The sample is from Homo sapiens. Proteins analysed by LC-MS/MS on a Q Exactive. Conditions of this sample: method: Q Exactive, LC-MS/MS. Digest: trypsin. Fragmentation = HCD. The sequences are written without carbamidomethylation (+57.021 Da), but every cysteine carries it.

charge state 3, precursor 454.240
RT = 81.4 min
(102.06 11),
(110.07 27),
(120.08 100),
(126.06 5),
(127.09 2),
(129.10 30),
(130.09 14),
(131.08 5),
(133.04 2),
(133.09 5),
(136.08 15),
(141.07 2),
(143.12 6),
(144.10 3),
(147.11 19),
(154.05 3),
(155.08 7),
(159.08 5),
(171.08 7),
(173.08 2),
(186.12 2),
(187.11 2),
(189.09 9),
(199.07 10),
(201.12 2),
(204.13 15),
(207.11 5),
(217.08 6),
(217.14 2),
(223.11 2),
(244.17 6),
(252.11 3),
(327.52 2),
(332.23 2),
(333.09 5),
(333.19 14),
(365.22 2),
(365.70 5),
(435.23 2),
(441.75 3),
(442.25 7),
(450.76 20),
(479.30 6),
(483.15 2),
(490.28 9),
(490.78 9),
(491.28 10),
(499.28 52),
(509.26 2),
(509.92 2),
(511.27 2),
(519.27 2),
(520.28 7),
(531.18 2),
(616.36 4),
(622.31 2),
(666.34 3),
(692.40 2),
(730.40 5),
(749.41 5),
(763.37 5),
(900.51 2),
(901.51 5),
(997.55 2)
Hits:
1. ESFPGLNHFKGK | very strong, 99%
Modifications: none | Chemical formula: C63H93N17O17 | Backbone bonds with an ion: 9 of 11 | Protein: Flavin-containing monooxygenase 3 (FMO3, P31513) | Residues: 158-169 | Species: Homo sapiens | Residues the ladder does not order: E1-S2, G5-L6
Assignments:
(102.06 11) <a1+>,
(110.07 27) <imm H>,
(120.08 100) <imm F>,
(126.06 5) <?>,
(127.09 2) <internal PG-CO>,
(129.10 30) <y1-H2O+>,
(130.09 14) <y1-NH3+>,
(131.08 5) <?>,
(133.04 2) <?>,
(133.09 5) <?>,
(136.08 15) <?>,
(141.07 2) <?>,
(143.12 6) <?>,
(144.10 3) <?>,
(147.11 19) <y1+>,
(154.05 3) <?>,
(155.08 7) <internal PG>,
(159.08 5) <?>,
(171.08 7) <?>,
(173.08 2) <?>,
(186.12 2) <y2-H2O+>,
(187.11 2) <y2-NH3+>,
(189.09 9) <a2+>,
(199.07 10) <b2-H2O+>,
(201.12 2) <?>,
(204.13 15) <y2+>,
(207.11 5) <?>,
(217.08 6) <b2+>,
(217.14 2) <?>,
(223.11 2) <?>,
(244.17 6) <?>,
(252.11 3) <internal NH>,
(327.52 2) <?>,
(332.23 2) <y3+>,
(333.09 5) <?>,
(333.19 14) <y9+++>,
(365.22 2) <?>,
(365.70 5) <y6++>,
(435.23 2) <?>,
(441.75 3) <?>,
(442.25 7) <y8-NH3++>,
(450.76 20) <y8++>,
(479.30 6) <y4+>,
(483.15 2) <?>,
(490.28 9) <?>,
(490.78 9) <y9-NH3++>,
(491.28 10) <y9-NH3++ M+1>,
(499.28 52) <y9++>,
(509.26 2) <?>,
(509.92 2) <?>,
(511.27 2) <?>,
(519.27 2) <internal PGLNH>,
(520.28 7) <?>,
(531.18 2) <?>,
(616.36 4) <y5+>,
(622.31 2) <?>,
(666.34 3) <internal PGLNHF>,
(692.40 2) <?>,
(730.40 5) <y6+>,
(749.41 5) <?>,
(763.37 5) <?>,
(900.51 2) <y8+>,
(901.51 5) <?>,
(997.55 2) <y9+>